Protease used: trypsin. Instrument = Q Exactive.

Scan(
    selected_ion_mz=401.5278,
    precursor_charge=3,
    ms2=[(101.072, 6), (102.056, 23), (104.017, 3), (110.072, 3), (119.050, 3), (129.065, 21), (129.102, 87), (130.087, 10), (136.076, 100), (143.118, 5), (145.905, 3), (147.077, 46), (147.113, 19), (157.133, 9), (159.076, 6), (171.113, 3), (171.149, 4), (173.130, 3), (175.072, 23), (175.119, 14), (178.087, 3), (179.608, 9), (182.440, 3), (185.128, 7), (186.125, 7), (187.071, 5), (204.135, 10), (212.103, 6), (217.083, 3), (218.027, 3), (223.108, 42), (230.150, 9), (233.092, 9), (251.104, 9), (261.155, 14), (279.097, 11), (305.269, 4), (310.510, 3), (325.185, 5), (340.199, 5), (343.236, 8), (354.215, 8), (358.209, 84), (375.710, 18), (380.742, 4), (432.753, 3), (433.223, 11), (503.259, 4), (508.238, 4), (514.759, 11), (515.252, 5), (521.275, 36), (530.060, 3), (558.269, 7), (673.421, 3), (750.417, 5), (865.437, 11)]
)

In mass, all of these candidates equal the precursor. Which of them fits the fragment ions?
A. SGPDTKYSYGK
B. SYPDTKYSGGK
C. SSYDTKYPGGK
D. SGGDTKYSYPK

Chosen: C (SSYDTKYPGGK).

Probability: 0.99
Annotation: y1 (147.113), y2 (204.135), y3 (261.155), y4 (358.209), y4++ (179.608), y5 (521.275), y6++ (325.185), y7 (750.417), y7++ (375.710), y8 (865.437), y8++ (433.223), y9++ (514.759), y10++ (558.269), b2 (175.072), y1-H2O (129.102), y1-NH3 (130.087), y2-H2O (186.125), y4-H2O (340.199), a2 (147.077), int. PGG (212.103), int. DT (217.083), int. SY-CO (223.108), int. TK (230.150), int. SY-H2O (233.092), int. SY (251.104), int. YD (279.097), int. YDTK (508.238), Y immonium (136.076)